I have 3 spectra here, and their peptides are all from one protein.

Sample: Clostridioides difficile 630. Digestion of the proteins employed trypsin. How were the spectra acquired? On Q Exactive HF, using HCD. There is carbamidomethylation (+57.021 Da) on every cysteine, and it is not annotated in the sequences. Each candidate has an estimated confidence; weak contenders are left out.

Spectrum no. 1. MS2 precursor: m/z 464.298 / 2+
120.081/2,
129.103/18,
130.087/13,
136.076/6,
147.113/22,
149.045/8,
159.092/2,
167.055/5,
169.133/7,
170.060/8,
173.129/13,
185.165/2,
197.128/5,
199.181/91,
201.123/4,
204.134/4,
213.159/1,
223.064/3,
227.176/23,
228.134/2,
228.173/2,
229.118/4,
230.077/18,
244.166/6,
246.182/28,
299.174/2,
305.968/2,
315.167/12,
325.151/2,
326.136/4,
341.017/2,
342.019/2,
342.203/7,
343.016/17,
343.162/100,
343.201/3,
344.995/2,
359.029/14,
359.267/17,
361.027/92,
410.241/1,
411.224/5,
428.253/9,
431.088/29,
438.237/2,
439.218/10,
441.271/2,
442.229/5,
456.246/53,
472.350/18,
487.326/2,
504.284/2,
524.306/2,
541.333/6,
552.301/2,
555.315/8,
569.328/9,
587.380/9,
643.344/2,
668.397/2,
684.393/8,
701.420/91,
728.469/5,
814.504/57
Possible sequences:
1. ILNDLIVK [99%]
Identified fragments: int(LND) (343.162); a2 (199.181); y6 (701.420); y7 (814.504); b4 (456.246); y2 (246.182); b2 (227.176); y1 (147.113); int(ND) (230.077); y4 (472.350); y1-H2O (129.103); y3 (359.267); y1-NH3 (130.087); b4-NH3 (439.218); y5 (587.380); b5 (569.328); a4 (428.253); y6-NH3 (684.393); int(DLI) (342.203); a5 (541.333); int(DL) (229.118); int(DL-CO) (201.123); y2-H2O (228.173); b4-H2O (438.237); b5-NH3 (552.301); int(LN) (228.134); int(DLIV) (441.271); int(IV-CO) (185.165); int(IV) (213.159)

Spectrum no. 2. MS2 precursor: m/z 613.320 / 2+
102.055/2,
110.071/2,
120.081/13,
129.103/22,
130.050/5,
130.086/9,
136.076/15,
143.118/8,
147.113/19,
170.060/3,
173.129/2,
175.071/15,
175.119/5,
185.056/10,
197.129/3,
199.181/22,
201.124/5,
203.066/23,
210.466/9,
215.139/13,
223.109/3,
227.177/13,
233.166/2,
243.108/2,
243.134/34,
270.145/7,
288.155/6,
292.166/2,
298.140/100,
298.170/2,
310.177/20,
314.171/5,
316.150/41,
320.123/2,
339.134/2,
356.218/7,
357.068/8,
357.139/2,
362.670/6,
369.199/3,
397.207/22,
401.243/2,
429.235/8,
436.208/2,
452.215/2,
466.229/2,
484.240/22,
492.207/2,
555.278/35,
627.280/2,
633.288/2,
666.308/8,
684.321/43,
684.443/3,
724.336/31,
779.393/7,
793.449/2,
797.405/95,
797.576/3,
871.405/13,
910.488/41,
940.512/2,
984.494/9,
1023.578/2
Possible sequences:
1. DSLIIEASSYK [99%]
Identified fragments: b3-H2O (298.140); y7 (797.405); y6 (684.321); y8 (910.488); b3 (316.150); y5 (555.278); int(IE) (243.134); b2 (203.066); int(LI-CO) (199.181); y1-H2O (129.103); y4 (484.240); y3 (397.207); y2 (310.177); y1 (147.113); immonium Y (136.076); a2 (175.071); int(LI) (227.177); int(IE-CO) (215.139); b2-H2O (185.056); y1-NH3 (130.086); y6-H2O (666.308); b4 (429.235); int(IIE) (356.218); y7-H2O (779.393); a3 (288.155); int(SL) (201.124); int(IEA) (314.171); immonium E (102.055); y9 (1023.578); int(SL-CO) (173.129); y2-H2O (292.166); y4-H2O (466.229)

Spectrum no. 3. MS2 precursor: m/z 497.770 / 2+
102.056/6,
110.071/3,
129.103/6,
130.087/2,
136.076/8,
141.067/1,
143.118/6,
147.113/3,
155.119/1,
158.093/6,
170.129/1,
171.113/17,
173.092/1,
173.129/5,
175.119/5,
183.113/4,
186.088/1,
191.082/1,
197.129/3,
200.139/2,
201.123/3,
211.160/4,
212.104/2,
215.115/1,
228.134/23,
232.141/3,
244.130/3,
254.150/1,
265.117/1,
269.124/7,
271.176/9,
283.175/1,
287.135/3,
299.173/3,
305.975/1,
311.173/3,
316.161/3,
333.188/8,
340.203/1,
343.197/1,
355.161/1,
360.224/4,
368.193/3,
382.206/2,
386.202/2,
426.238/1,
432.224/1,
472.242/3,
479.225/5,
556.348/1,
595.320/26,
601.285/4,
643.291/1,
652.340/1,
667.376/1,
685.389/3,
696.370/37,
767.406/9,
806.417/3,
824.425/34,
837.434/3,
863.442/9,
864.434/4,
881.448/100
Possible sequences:
1. IGGATVYTGR [99%]
Identified fragments: y9 (881.448); y6 (696.370); y8 (824.425); y5 (595.320); b3 (228.134); b2 (171.113); a4 (271.176); y9-H2O (863.442); y7 (767.406); immonium Y (136.076); y3 (333.188); a2 (143.118); y1-NH3 (158.093); y1 (175.119); y4-NH3 (479.225); int(TV-CO) (173.129); int(TV-H2O) (183.113); int(GGAT) (287.135); y8-H2O (806.417); int(TV) (201.123); b4 (299.173); y2 (232.141); y3-NH3 (316.161); a3 (200.139); b5-H2O (382.206); y2-NH3 (215.115); int(GGA) (186.088); int(YT) (265.117); int(AT) (173.092); y9-H2O^2 (432.224)

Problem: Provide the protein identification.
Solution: Phage-related cell wall hydrolase (Endolysin) (CD630_18980, Q187L1).

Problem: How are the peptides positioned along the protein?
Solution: ILNDLIVK (30-37), IGGATVYTGR (41-50), DSLIIEASSYK (209-219).

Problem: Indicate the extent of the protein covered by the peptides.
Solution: Coverage 11% (29/262 residues).